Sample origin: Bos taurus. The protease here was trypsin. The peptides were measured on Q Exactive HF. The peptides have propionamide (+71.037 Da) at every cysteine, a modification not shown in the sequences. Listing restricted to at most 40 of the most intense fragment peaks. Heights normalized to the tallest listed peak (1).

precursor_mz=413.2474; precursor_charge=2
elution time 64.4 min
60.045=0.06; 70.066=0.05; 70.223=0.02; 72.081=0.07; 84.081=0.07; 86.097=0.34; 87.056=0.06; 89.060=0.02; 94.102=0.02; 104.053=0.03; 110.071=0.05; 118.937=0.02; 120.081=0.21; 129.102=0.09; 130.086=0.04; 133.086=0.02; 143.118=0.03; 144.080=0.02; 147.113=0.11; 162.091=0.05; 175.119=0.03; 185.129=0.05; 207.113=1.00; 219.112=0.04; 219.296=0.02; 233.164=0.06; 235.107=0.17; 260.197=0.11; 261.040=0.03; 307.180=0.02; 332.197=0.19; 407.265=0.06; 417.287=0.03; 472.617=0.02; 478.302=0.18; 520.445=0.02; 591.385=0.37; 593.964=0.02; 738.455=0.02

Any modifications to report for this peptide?
No.

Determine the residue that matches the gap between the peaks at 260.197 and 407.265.
A difference of 147.068 is observed; it matches phenylalanine (F), residue mass 147.068.

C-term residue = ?
Lysine [K].

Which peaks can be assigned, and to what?
60.045 → a1
84.081 → Imm-K-17
86.097 → Imm-L/I
120.081 → Imm-F
129.102 → y1-18
130.086 → y1-17
147.113 → y1
185.129 → int LA
207.113 → a2
219.112 → int AF
235.107 → b2
260.197 → y2
332.197 → int FLA
407.265 → y3
478.302 → y4
591.385 → y5
738.455 → y6

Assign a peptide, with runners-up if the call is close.
SFLAFIK (prob. 99%)

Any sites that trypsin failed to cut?
Zero.